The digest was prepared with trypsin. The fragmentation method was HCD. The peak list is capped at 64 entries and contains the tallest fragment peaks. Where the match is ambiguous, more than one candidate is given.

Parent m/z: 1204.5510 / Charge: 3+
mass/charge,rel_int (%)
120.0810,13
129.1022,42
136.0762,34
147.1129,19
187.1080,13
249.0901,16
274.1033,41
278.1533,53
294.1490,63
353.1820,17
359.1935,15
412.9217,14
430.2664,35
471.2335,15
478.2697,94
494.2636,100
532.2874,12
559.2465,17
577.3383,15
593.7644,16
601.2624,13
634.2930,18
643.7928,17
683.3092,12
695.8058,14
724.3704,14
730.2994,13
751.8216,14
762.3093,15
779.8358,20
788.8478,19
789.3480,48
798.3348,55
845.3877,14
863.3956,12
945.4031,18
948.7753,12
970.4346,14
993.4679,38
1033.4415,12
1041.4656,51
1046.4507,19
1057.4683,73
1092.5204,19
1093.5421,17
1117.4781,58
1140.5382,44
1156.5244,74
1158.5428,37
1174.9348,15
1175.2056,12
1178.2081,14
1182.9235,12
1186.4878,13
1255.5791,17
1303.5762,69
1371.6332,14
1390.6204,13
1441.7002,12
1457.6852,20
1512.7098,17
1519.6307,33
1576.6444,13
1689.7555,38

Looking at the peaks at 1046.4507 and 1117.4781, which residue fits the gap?
Gap of 71.0274 observed, consistent with residue mass 71.0371 for alanine (A).

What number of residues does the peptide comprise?
Residues: 33.

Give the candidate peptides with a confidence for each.
- GQERPDDFTASVSEGIMTYANSVVSDMM[Oxidation]VSIMK (highly likely)
- GQERPDDFTASVSEGIMTYANSVVSDMMVSIM[Oxidation]K (less likely)
- GQERPDDFTASVSEGIMTYANSVVSDM[Oxidation]MVSIMK (less likely)

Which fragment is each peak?
y1 (147.1129) | y2 (278.1533) | y4 (478.2697) | y5 (577.3383) | y6 (724.3704) | y8 (970.4346) | y9 (1057.4683) | y10 (1156.5244) | b4 (471.2335) | b6 (683.3092) | b7 (798.3348) | b8 (945.4031) | b9 (1046.4507) | b10 (1117.4781) | b10++ (559.2465) | b12 (1303.5762) | b13 (1390.6204) | b13++ (695.8058) | b15++ (788.8478) | b16 (1689.7555) | b16++ (845.3877) | y1-H2O (129.1022) | y9-CH4SO (993.4679) | b11-H2O++ (593.7644) | b12-NH3++ (643.7928) | b14-NH3++ (751.8216) | b15-H2O++ (779.8358) | int. SV (187.1080) | int. SEG (274.1033) | int. TASV (359.1935) | imm. F (120.0810) | imm. Y (136.0762)

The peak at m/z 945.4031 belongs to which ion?
The peak at m/z 945.4031 is the ion b8, which here means the first 8 residues (GQERPDDF), charge 1+.

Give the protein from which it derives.
A-kinase anchor protein 3 (AKAP3, O75969), residues 270 to 302.

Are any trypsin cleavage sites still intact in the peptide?
No site was missed.